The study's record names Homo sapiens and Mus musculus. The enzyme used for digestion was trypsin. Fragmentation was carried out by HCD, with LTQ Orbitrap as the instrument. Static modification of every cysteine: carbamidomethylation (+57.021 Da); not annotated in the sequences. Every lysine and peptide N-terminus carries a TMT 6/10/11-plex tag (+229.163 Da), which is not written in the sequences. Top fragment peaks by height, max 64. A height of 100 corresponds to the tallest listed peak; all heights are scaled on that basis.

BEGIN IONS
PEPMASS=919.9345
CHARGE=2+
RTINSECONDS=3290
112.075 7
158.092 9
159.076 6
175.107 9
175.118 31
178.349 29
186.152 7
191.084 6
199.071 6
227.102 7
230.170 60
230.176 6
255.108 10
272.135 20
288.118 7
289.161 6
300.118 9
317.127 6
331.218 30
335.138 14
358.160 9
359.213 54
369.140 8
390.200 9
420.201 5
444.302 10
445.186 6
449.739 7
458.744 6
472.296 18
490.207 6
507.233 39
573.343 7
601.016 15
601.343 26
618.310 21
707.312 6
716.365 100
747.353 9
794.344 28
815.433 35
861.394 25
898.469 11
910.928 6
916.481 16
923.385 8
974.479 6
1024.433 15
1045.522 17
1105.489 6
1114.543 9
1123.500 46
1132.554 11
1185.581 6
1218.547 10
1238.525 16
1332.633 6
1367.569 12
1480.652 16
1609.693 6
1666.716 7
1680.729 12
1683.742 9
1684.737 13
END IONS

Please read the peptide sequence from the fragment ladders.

The precursor, m/z 919.9345 with charge state 2+, has neutral mass 1837.854 Da.

y ladder from the C-terminus, baseline water + proton = 19.018:
y1 175.118: +156.100 = R
y2 289.161: +114.043 = N
y3 420.201: +131.040 = M
y4 507.233: +87.032 = S
y6 707.312: +200.079 = possibly A + E
y7 794.344: +87.032 = S
y8 923.385: +129.041 = E
y9 1024.433: +101.048 = T
y10 1123.500: +99.067 = V
y11 1238.525: +115.025 = D
y12 1367.569: +129.044 = E
y13 1480.652: +113.083 = L/I
Step from the last y ion to MH+: 358.21 = E with the terminal +229.16

b-ion series, N-terminus onward, starting at 1.007 (a proton):
b1 359.213: +358.206 = E with the terminal +229.16
b2 472.296: +113.083 = L/I
b3 601.343: +129.047 = E
b4 716.365: +115.022 = D
b5 815.433: +99.068 = V
b6 916.481: +101.048 = T
b7 1045.522: +129.041 = E
b8 1132.554: +87.032 = S
b10 1332.633: +200.079 = possibly A + E

Result: ELEDVTES{200.079}SMNR, incomplete where a mass is shown. Read L as L or I.

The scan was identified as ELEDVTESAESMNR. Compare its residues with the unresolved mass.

200.079 Da is AE, whose residues add up to 200.080.
Total: 1837.857 Da calculated, 1837.854 Da from the precursor.

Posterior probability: 99%
Peaks accounted for: 158.092 y1-NH3, 159.076 int(SA), 175.118 y1, 230.170 cleaved tag, 272.135 y2-NH3, 288.118 int(ESA), 289.161 y2, 331.218 a1, 358.160 int(LED), 359.213 b1, 420.201 y3, 444.302 a2, 472.296 b2, 490.207 y4-NH3, 507.233 y4, 573.343 a3, 601.343 b3, 707.312 y6, 716.365 b4, 794.344 y7, 815.433 b5, 898.469 b6-H2O, 910.928 prec-H2O 2+, 916.481 b6, 923.385 y8, 1024.433 y9, 1045.522 b7, 1105.489 y10-H2O, 1114.543 b8-H2O, 1123.500 y10, 1132.554 b8, 1185.581 b9-H2O, 1238.525 y11, 1332.633 b10, 1367.569 y12, 1480.652 y13